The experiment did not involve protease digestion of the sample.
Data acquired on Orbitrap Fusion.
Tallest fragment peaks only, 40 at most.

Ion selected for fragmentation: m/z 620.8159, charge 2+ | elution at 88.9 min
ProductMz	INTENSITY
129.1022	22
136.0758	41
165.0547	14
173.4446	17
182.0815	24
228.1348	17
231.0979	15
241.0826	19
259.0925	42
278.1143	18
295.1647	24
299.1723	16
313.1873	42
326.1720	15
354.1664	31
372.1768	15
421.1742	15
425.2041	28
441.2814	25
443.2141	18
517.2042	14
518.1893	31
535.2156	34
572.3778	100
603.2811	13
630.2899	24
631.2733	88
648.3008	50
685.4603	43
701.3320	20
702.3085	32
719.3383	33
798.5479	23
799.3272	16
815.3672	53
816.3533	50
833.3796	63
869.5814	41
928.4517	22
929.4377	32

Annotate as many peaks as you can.
136.0758 is imm(Y) | 182.0815 is y1 | 228.1348 is internal-NL | 241.0826 is b2-NH3 | 278.1143 is internal-YN | 295.1647 is y2 | 299.1723 is internal-NLA | 421.1742 is b3 | 517.2042 is b4-H2O | 518.1893 is b4-NH3 | 535.2156 is b4 | 630.2899 is b5-H2O | 631.2733 is b5-NH3 | 648.3008 is b5 | 701.3320 is b6-H2O | 702.3085 is b6-NH3 | 719.3383 is b6 | 815.3672 is b7-H2O | 816.3533 is b7-NH3 | 833.3796 is b7 | 928.4517 is b8-H2O | 929.4377 is b8-NH3

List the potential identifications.
QEYNLANIIY
Estimated confidence: almost certain
Not ruled out: n/a
Apparently also in the isolation window: EEIAIIPSKKL, 2+, precursor 620.88. Ions: 259.0925 is b2 | 372.1768 is b3 | 443.2141 is b4 | 572.3778 is y5 | 685.4603 is y6 | 798.5479 is y7 | 869.5814 is y8